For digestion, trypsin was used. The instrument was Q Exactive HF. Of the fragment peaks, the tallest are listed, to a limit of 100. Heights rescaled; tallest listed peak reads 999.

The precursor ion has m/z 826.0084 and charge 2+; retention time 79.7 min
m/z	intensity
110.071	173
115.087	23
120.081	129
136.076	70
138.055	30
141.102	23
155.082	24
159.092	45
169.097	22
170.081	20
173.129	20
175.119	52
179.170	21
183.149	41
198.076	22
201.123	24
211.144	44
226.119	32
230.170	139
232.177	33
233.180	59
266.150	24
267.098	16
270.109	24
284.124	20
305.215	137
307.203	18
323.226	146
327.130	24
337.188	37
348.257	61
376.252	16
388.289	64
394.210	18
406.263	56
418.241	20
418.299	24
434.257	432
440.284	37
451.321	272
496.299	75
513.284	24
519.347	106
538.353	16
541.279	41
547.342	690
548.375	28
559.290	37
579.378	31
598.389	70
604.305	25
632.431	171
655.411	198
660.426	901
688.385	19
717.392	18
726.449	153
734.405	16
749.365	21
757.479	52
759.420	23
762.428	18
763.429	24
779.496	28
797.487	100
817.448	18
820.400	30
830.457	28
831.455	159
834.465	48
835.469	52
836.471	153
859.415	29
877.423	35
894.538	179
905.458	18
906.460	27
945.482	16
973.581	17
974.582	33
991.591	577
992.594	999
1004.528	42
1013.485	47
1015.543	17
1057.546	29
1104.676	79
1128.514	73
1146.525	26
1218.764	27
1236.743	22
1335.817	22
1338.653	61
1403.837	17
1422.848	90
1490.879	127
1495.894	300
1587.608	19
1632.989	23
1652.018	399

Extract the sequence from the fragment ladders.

Neutral mass 1650.002 Da (precursor m/z 826.0084, 2+).

The y series goes from the C-terminus, and its starting value is water plus a proton (19.018):
y1 451.321: +432.303 = K(+304.21)
y2 598.389: +147.068 = F
y3 655.411: +57.022 = G
y4 726.449: +71.038 = A
y5 797.487: +71.038 = A
y6 894.538: +97.051 = P
y7 991.591: +97.053 = P
y8 1104.676: +113.085 = L/I
Gap from the last y ion to MH+: 546.33 = a gap that may be E + L/I, after taking off the terminal +304.21 (this step gives no order)

b series, reading in from the N-terminus, initial value a proton (1.007):
b1 434.257: +433.250 = E with the terminal +304.21
b2 547.342: +113.085 = L/I
b3 660.426: +113.084 = L/I
b4 757.479: +97.053 = P

For the matched peptide, [+304.2071]-ELLPPAAGFK[+304.2071], the calculated mass is 1650.000 Da. These steps cannot tell L from I.

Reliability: 99%
Explained peaks: 660.426 b3, 547.342 b2, 991.591 y7, 434.257 b1, 451.321 y1, 655.411 y3, 894.538 y6, 632.431 a3, 726.449 y4, 305.215 whole tag, 120.081 imm. F, 519.347 a2, 797.487 y5, 1104.676 y8, 496.299 y7 2+, 598.389 y2, 406.263 a1, 757.479 b4, 211.144 LP internal, 183.149 LP-CO internal, 541.279 PPAAGF internal, 337.188 PPAA internal, 266.150 PPA internal, 141.102 PA-CO internal, 169.097 PA internal, 394.210 PPAAG internal